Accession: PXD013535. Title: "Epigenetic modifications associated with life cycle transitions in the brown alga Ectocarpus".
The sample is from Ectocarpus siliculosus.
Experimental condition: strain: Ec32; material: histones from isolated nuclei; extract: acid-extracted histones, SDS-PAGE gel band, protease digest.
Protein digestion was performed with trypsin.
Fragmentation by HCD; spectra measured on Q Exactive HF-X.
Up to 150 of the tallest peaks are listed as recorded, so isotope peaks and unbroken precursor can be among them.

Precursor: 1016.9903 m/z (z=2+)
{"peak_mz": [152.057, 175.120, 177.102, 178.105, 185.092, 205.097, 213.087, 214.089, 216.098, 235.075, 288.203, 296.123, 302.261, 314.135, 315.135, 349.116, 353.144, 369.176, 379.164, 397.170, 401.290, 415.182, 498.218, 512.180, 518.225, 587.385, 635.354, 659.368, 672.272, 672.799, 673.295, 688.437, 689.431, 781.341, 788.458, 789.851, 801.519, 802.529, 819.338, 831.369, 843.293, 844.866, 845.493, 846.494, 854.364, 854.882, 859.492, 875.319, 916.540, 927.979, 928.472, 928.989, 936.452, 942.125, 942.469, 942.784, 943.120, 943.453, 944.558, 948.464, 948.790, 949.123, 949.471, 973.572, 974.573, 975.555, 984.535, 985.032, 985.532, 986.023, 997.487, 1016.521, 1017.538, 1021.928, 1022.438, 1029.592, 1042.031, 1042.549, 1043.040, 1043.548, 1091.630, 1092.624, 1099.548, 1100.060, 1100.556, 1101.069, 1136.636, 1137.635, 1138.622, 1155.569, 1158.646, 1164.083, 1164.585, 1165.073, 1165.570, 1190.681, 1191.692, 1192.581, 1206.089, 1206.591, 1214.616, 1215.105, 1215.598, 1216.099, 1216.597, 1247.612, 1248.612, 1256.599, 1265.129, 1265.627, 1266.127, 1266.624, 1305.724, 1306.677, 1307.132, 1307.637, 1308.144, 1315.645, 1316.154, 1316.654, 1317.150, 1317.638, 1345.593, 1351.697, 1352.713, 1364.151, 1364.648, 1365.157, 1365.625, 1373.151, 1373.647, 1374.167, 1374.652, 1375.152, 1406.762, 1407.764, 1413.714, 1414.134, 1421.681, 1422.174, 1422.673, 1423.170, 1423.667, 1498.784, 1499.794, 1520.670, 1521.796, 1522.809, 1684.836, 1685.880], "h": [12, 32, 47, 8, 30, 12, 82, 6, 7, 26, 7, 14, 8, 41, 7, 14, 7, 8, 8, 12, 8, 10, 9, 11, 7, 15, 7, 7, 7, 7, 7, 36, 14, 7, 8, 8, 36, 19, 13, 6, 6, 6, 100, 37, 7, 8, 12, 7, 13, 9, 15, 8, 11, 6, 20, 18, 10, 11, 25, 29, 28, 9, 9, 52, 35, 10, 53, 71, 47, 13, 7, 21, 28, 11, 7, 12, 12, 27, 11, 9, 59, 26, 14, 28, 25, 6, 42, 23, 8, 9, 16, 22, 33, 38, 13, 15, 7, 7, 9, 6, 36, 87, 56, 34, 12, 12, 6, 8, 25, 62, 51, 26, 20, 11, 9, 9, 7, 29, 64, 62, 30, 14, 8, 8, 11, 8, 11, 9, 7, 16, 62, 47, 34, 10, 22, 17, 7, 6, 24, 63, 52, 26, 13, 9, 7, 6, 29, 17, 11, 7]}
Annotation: 175.120 y1, 288.203 y2, 635.354 y5, 845.493 y7, 944.558 y8, 1091.630 y9, 1190.681 y10, 1305.724 y11, 1406.762 y12, 1521.796 y13, 1684.836 y14, 943.453 y16²⁺, 235.075 b2, 349.116 b3, 512.180 b4, 843.293 b7, 846.494 y7 13C, 1191.692 y10 13C, 1407.764 y12 13C, 1522.809 y13 13C
Best candidate: M[+15.9949]SNYDTDVFVPIFEAIR
Estimated confidence: confident
PTMs: oxidation on M1
Monoisotopic mass: 2031.9612 Da
Cleavages seen: 13 of 16
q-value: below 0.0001
Species: Ectocarpus siliculosus
Probable co-eluting peptide: GFPDTTTEDDIRAEFSQYGDITSVILR [z=3] - 205.097 b2, 401.290 y3, 518.225 b5, 587.385 y5, 688.437 y6, 801.519 y7, 973.572 y9, 1136.636 y10, 1498.784 y13